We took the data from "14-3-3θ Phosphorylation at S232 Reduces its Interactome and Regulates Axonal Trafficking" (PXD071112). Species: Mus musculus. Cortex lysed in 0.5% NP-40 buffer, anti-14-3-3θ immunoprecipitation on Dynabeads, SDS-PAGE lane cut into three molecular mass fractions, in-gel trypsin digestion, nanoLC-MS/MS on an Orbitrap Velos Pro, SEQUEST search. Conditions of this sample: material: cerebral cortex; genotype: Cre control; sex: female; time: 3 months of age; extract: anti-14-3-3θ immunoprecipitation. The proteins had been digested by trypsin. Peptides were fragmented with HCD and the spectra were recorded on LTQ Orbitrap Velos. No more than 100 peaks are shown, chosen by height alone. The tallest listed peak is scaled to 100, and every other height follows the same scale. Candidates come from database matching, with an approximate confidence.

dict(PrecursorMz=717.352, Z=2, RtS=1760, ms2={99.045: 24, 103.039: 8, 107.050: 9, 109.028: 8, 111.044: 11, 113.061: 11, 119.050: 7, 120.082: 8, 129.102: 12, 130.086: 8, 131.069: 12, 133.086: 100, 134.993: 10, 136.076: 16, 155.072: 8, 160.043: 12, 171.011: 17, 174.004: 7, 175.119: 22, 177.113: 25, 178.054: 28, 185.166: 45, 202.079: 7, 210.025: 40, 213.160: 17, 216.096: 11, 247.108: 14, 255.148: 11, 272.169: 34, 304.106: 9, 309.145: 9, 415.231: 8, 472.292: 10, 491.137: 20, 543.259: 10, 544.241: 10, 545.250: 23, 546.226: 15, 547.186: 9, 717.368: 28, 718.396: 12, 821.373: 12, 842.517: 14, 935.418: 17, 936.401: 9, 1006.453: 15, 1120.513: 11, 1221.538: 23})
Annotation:
136.08: imm Y
175.12: y1
185.17: a2
213.16: b2
255.15: y2-NH3
272.17: y2
415.23: y3
821.37: y6
935.42: y7
1006.45: y8
1120.51: y9
1221.54: y10
Peptide: VITNANENYE[+14.0157]PR, likely / VITNANE[+14.0157]NYEPR, unlikely
Same sequence; the site is what is uncertain.
Measured neutral mass: 1432.689 Da